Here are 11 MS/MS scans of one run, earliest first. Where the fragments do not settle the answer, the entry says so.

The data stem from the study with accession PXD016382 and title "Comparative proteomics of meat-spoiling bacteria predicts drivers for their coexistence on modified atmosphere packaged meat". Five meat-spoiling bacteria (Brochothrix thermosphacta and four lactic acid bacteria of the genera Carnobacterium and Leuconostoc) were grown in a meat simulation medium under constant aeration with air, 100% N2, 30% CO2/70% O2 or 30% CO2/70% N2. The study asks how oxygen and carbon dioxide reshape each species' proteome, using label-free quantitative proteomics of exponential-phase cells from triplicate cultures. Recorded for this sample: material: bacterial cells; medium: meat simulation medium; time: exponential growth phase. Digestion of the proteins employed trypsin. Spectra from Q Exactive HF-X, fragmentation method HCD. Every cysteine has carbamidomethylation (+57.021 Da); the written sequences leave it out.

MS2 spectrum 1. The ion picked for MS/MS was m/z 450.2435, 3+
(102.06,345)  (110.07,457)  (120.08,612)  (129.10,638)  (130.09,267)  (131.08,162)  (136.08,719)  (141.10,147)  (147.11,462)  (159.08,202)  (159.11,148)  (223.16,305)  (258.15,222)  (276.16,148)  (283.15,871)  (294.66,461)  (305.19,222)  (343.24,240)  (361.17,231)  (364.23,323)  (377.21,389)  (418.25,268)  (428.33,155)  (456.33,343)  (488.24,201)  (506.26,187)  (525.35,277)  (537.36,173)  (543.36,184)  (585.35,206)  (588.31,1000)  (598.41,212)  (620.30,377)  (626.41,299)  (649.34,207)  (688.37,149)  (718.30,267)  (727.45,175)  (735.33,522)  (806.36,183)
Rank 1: KITLSADNETEK
How sure: 99%
Lower-ranked matches: n/a
Fragment ions: 102.06 -> E immonium; 129.10 -> y1-H2O; 130.09 -> y1-NH3; 147.11 -> y1; 258.15 -> y2-H2O; 276.16 -> y2; 343.24 -> b3; 377.21 -> y3; 428.33 -> a4; 456.33 -> b4; 488.24 -> y4-H2O; 506.26 -> y4; 525.35 -> b5-H2O; 543.36 -> b5; 620.30 -> y5; 718.30 -> y6-NH3; 735.33 -> y6; 806.36 -> y7

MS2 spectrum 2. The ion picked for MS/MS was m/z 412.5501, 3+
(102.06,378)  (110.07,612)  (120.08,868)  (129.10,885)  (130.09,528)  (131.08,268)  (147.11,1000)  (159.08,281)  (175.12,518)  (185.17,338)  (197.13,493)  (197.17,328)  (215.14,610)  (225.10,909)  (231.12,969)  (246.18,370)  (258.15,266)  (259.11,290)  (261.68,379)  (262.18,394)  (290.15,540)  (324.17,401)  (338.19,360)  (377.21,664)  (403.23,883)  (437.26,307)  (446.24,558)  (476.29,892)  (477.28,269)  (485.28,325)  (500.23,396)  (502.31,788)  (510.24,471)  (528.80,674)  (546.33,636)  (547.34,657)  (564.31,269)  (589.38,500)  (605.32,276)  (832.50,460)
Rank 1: HFSQIITSM(+15.99)R
How sure: 60%
Lower-ranked matches: n/a
Fragment ions: 110.07 -> H immonium; 120.08 -> F immonium; 175.12 -> y1; 500.23 -> b4; 510.24 -> y4

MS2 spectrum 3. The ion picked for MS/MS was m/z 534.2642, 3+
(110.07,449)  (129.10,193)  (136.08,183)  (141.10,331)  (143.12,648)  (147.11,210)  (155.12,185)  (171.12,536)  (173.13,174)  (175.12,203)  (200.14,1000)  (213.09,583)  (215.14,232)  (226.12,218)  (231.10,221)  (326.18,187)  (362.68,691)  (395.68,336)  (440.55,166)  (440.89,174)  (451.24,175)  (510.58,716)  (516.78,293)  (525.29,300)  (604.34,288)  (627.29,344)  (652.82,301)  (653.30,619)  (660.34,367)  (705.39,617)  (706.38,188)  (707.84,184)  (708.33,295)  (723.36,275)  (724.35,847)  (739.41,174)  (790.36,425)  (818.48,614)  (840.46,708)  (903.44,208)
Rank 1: APQCAGIIHSDFER
How sure: 90%
Lower-ranked matches: n/a
Fragment ions: 110.07 -> H immonium; 141.10 -> a2; 175.12 -> y1; 226.12 -> y3++; 395.68 -> y6++; 451.24 -> y3; 510.58 -> y13+++; 652.82 -> y11++; 653.30 -> y5; 707.84 -> y12-H2O++; 708.33 -> y12-NH3++; 790.36 -> y6; 903.44 -> y7

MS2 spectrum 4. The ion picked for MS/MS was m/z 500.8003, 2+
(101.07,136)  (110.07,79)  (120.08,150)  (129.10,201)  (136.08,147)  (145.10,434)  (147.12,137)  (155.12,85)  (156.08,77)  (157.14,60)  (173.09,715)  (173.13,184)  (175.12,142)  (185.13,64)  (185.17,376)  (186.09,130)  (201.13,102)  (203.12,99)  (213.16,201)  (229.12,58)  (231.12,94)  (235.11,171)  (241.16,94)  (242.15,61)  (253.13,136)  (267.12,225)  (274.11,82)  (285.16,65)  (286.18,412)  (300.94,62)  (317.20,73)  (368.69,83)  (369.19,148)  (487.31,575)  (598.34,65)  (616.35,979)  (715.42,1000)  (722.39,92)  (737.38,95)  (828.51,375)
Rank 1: TAIVEGLAAR
How sure: 99%
Lower-ranked matches: n/a
Fragment ions: 145.10 -> a2; 157.14 -> AI-CO internal; 173.09 -> b2; 175.12 -> y1; 185.13 -> AI internal; 185.17 -> IV-CO internal; 201.13 -> VE-CO internal; 213.16 -> IV internal; 229.12 -> VE internal; 242.15 -> GLA internal; 286.18 -> b3; 317.20 -> y3; 487.31 -> y5; 598.34 -> y6-H2O; 616.35 -> y6; 715.42 -> y7; 828.51 -> y8

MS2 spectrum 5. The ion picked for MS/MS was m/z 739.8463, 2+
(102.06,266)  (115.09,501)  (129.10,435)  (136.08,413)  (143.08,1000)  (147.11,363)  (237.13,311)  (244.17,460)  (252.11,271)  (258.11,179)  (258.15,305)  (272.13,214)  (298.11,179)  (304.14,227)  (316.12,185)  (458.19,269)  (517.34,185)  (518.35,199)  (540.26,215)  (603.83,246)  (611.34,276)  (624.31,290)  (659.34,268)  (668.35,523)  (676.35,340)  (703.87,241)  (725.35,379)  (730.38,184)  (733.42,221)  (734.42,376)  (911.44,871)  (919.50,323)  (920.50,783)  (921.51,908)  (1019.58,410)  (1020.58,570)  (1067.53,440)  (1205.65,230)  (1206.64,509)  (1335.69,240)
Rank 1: YTM(+15.99)GVWTGYEQK
How sure: 90%
Lower-ranked matches: n/a
Fragment ions: 102.06 -> E immonium; 129.10 -> y1-H2O; 136.08 -> Y immonium; 147.11 -> y1; 237.13 -> a2; 258.15 -> y2-NH3; 304.14 -> M(+15.99)GV internal; 624.31 -> y5; 725.35 -> y6; 911.44 -> y7; 1067.53 -> y9
Likely co-fragmented peptide: AAEGEVWTDLKEK/2 at m/z 738.38, with 143.08 -> b2; 272.13 -> b3; 458.19 -> b5; 517.34 -> y4; 733.42 -> y6; 919.50 -> y7

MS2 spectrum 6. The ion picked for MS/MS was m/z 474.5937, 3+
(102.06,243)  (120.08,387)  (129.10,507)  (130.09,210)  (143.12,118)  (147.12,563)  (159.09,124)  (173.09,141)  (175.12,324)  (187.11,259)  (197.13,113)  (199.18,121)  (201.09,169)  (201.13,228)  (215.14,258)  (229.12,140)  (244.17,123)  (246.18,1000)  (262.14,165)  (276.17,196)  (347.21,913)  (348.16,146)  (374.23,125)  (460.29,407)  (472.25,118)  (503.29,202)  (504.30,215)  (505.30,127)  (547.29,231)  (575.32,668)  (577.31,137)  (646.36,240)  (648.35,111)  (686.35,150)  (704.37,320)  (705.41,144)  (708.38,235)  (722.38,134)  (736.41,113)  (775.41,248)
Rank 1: AKFEAVAEDIATR picked at isotope +1
How sure: 90%
Lower-ranked matches: n/a
Fragment ions: 102.06 -> E immonium; 120.08 -> F immonium; 175.12 -> y1; 276.17 -> y2; 347.21 -> b3; 348.16 -> FEA internal; 460.29 -> y4; 547.29 -> b5; 575.32 -> y5; 646.36 -> b6; 704.37 -> y6; 775.41 -> y7

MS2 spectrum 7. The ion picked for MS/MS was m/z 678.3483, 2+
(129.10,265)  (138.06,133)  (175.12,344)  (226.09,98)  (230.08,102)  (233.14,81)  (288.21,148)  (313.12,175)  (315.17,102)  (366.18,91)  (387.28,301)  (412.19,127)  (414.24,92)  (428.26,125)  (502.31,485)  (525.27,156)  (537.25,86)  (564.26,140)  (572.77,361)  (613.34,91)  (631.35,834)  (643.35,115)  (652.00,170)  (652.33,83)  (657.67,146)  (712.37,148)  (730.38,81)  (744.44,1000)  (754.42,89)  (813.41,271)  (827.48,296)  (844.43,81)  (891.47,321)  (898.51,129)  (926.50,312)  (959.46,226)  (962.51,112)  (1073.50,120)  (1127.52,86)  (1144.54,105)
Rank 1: ENSVLTYDSSLK
How sure: 60%
Lower-ranked matches: n/a
Fragment ions: 226.09 -> b2-H2O; 313.12 -> b3-H2O; 412.19 -> b4-H2O; 525.27 -> b5-H2O; 813.41 -> y7; 926.50 -> y8

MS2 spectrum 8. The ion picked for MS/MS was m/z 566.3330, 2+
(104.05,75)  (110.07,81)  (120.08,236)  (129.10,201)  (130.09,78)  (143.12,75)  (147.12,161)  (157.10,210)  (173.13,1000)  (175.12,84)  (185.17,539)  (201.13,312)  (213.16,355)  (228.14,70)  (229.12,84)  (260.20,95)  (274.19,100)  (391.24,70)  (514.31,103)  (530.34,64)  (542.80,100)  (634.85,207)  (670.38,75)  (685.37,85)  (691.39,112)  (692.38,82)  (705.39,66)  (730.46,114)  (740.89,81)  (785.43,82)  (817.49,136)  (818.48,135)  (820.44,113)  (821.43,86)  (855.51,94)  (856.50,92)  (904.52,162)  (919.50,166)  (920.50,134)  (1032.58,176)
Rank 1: VGASSSIELIR
How sure: 99%
Lower-ranked matches: n/a
Fragment ions: 129.10 -> a2; 157.10 -> b2; 175.12 -> y1; 228.14 -> b3; 530.34 -> y4; 730.46 -> y6; 817.49 -> y7; 904.52 -> y8; 1032.58 -> y10

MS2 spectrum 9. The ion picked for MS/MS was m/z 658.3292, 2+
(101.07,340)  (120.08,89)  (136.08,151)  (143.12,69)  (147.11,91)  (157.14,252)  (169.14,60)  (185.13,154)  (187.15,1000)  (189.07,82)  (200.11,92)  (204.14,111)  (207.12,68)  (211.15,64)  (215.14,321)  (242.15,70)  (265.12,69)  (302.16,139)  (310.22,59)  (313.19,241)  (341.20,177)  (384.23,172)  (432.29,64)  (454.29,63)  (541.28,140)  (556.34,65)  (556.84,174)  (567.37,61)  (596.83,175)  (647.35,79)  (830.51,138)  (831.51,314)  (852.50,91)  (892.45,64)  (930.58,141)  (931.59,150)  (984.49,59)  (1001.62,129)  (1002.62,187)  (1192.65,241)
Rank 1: FSPSNFEVGFGK
How sure: 90%
Lower-ranked matches: n/a
Fragment ions: 120.08 -> F immonium; 147.11 -> y1; 204.14 -> y2; 207.12 -> a2; 541.28 -> y10++; 984.49 -> y9

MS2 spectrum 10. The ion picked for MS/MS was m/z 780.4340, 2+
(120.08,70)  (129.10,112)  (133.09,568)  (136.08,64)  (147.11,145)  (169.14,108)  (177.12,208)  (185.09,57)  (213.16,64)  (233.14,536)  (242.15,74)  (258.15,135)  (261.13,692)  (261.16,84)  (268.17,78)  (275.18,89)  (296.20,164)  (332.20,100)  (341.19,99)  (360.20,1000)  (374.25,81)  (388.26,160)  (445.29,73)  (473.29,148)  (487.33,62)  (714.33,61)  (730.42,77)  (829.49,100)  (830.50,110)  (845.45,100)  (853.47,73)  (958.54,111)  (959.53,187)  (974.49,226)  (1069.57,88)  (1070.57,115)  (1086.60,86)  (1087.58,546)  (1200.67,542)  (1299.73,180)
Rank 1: M(+15.99)LVIIEDNELLNK
How sure: 99%
Lower-ranked matches: n/a
Fragment ions: 129.10 -> y1-H2O; 147.11 -> y1; 213.16 -> LV internal; 233.14 -> a2; 261.13 -> b2; 261.16 -> y2; 296.20 -> b3-CH4SO; 332.20 -> a3; 360.20 -> b3; 445.29 -> a4; 473.29 -> b4; 487.33 -> y4; 730.42 -> y6; 845.45 -> y7; 974.49 -> y8; 1069.57 -> y9-H2O; 1087.58 -> y9; 1200.67 -> y10; 1299.73 -> y11
Likely co-fragmented peptide: VGTTLQEAEQILQK/2 at m/z 779.44, with 258.15 -> b3; 275.18 -> y2; 388.26 -> y3; 829.49 -> y7; 958.54 -> y8; 1086.60 -> y9

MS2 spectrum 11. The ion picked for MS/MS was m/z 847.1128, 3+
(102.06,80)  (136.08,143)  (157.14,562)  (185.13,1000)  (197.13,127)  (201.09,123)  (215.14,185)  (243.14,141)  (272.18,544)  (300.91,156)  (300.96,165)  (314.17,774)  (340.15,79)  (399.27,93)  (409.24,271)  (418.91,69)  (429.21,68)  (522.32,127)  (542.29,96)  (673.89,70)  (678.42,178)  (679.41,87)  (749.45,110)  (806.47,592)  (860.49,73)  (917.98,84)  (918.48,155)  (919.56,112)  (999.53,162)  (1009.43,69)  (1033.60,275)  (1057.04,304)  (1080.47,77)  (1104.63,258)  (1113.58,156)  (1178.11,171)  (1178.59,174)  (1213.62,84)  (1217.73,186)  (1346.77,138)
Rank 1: LAEIDYDEMLELANLGAGVLHPR
How sure: 99%
Lower-ranked matches: n/a
Fragment ions: 102.06 -> E immonium; 136.08 -> Y immonium; 157.14 -> a2; 185.13 -> b2; 201.09 -> AE internal; 215.14 -> EI-CO internal; 243.14 -> EI internal; 272.18 -> y2; 314.17 -> b3; 409.24 -> y3; 429.21 -> AEID internal; 522.32 -> y4; 542.29 -> b5; 673.89 -> y13++; 678.42 -> y6; 749.45 -> y7; 806.47 -> y8; 917.98 -> y17++; 918.48 -> y17++ M+1; 919.56 -> y9; 999.53 -> y18++; 1033.60 -> y10; 1057.04 -> y19++; 1080.47 -> b9; 1104.63 -> y11; 1113.58 -> y20++; 1178.11 -> y21++; 1213.62 -> y22++; 1217.73 -> y12; 1346.77 -> y13